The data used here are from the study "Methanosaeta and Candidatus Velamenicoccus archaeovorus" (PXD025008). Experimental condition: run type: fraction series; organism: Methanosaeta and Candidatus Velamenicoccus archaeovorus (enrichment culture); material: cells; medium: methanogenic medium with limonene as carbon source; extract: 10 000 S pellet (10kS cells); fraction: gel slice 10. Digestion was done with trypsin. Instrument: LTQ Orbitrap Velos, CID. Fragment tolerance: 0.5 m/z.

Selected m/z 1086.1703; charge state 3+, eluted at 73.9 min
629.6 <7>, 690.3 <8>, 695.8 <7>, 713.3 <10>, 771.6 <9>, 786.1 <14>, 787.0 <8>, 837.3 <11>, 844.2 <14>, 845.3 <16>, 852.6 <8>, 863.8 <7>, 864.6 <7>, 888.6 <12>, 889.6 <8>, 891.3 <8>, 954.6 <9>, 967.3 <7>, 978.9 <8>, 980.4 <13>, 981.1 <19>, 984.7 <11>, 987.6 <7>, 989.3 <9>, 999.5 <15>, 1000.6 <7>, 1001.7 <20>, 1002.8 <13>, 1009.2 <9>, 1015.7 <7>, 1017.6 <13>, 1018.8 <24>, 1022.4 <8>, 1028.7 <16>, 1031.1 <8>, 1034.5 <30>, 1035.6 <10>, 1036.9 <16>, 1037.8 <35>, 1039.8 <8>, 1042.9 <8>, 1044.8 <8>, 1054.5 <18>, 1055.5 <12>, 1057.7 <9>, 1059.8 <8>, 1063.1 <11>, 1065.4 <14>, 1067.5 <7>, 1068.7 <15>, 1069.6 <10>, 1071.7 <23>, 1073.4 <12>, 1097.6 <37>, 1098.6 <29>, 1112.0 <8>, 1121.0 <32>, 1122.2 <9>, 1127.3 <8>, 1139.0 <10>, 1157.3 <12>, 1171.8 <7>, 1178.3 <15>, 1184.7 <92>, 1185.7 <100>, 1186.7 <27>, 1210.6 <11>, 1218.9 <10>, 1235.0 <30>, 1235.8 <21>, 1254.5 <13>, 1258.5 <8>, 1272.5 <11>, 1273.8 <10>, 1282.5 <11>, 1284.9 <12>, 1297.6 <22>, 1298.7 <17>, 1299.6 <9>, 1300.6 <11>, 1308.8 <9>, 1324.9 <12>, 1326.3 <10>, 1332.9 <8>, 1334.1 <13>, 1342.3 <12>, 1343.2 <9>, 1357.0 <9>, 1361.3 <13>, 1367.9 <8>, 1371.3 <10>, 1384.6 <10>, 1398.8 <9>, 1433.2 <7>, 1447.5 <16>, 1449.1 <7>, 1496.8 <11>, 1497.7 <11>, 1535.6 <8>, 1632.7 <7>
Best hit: STATTLDVVEGM(+15.99)QFDQGYLSPYFVTDAER (prob. 0.90)
Formula: C143H214N34O51S
Theoretical neutral mass: 3255.4918 Da
Explained intensity: 24%
Bonds covered: 9 of 28
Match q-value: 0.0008
Neutral mass: 3255.489 Da
Identified fragments: y10+ at 1184.7; y9+ at 1097.6; y9+ 13C at 1098.6; y17++ at 1018.8; y11+ at 1297.6; y11+ 13C at 1298.7; b10-H2O+ at 999.5; b18++ at 980.4; b10+ at 1017.6; b9+ at 888.6; b14+ 13C at 1497.7; b14+ at 1496.8; b22++ at 1210.6; y7+ at 837.3; y16++ at 954.6; b9+ 13C at 889.6